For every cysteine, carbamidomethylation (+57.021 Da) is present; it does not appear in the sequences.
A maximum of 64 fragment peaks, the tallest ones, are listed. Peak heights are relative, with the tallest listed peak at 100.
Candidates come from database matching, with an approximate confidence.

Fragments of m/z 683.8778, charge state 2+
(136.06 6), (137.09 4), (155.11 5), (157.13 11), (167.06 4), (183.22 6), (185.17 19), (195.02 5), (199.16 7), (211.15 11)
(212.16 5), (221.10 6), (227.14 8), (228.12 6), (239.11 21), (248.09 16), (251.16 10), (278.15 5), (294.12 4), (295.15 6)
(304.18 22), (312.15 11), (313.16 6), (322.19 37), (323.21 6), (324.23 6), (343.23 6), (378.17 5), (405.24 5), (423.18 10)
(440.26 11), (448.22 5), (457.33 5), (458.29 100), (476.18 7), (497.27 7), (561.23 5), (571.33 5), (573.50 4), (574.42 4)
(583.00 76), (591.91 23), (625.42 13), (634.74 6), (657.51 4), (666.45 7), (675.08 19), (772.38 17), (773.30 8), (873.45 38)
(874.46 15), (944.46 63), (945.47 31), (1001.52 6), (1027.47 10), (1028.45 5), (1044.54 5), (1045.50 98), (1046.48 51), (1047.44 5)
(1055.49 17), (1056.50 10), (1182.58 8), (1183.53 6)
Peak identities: 313.16 y2 +QR[Label:13C(6)15N(4)], 497.27 y4 +AL, 625.42 y5 +Q, 772.38 y6 +F, 873.45 y7 +T, 944.46 y8 +A, 1045.50 y9 +T, 322.19 b3 +ALH, 423.18 b4 +T, 295.15 y2-18, 1027.47 y9-18, 304.18 b3-18, 405.24 b4-18, 476.18 b5-18, 157.13 a2, 294.12 a3, 185.17 y1 or b2, 583.00 y10-18^2 or b11-18^2, 591.91 y10^2 or b11^2, 1182.58 y10 or b11, 675.08 precursor-18^2, 773.30 y6 iso1, 874.46 y7 iso1, 945.47 y8 iso1, 1046.48 y9 iso1
Interpretation: ALHTATFQALQR[Label:13C(6)15N(4)] (0.99)
Modifications: a heavy SILAC label on R12 | Elemental formula: C54[13C]6H97N15[15N]4O17 | Theoretical neutral mass: 1365.7393 Da | Neutral mass: 1365.741 Da | Residues the ladder does not order: A1-H3, A9-L10, Q11-R12

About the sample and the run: The sample derives from Homo sapiens. Instrument of acquisition: Orbitrap Fusion. The fragment scans are low resolution (about ±0.5 m/z).